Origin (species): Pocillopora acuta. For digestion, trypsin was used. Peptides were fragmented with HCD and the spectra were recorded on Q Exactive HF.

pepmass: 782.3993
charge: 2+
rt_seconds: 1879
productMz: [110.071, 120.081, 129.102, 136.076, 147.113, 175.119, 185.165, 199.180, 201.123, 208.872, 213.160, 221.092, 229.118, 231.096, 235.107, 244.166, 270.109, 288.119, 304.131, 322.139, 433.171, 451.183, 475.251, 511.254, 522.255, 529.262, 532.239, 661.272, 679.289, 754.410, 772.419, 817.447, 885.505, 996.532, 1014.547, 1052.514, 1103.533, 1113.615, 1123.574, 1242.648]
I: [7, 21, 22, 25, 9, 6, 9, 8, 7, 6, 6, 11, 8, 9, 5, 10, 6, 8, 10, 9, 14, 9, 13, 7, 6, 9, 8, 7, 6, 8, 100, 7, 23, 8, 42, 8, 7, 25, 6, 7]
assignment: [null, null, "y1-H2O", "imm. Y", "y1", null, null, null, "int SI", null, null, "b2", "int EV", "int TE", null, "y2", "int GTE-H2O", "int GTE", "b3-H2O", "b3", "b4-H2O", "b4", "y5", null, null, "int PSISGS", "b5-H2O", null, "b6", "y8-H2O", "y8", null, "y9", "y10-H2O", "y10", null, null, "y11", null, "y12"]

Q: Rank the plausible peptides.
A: YGTEVEIPSISGSPK (99%)

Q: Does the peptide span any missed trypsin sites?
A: None present.

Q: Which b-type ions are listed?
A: b2, b3, b4 and b6.